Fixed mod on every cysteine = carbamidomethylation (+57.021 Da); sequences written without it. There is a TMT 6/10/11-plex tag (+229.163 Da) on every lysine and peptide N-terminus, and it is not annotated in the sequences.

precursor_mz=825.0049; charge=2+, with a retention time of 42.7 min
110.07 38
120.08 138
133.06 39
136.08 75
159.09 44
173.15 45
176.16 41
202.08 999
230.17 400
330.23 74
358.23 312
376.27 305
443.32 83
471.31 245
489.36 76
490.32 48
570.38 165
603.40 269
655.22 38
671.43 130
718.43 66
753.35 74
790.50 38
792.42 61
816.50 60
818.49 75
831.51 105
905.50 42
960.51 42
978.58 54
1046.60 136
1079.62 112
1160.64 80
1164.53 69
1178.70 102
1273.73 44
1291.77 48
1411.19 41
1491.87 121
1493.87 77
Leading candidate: QIVTFLDNIK, firm
Mods: only the fixed ones | Elemental formula: C71[13C]8H131N15[15N]2O20 | Precursor error: -0.8 ppm | Intensity explained: 62% | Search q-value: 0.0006 | Observed mass: 1647.995 Da
Labelled peaks: 376.27 (y(1)); 489.36 (y(2)); 603.40 (y(3)); 718.43 (y(4)); 831.51 (y(5)); 978.58 (y(6)); 1079.62 (y(7)); 1178.70 (y(8)); 1291.77 (y(9)); 358.23 (b(1)); 471.31 (b(2)); 570.38 (b(3)); 671.43 (b(4)); 818.49 (b(5)); 1046.60 (b(7)); 1160.64 (b(8)); 1273.73 (b(9)); 330.23 (a(1)); 443.32 (a(2)); 790.50 (a(5)); 816.50 (precursor-17^2); 120.08 (immonium F); 230.17 (cleaved tag)

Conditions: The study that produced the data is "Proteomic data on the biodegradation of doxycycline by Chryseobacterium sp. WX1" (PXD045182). The biological source of the sample is Chryseobacterium sp. P567. Cells lysed in 8 M urea/1% SDS with sonication, BCA quantified, reduced, alkylated, digested; peptides TMT-labelled, pooled, fractionated by high-pH C18 UPLC; fractions analysed on Orbitrap Exploris 480. Conditions of this sample: strain: WX1; material: cells; time: 24 h; medium: doxycycline degradation medium. Digestion enzyme: trypsin. Spectra were acquired by HCD fragmentation; the instrument was Orbitrap Exploris 480.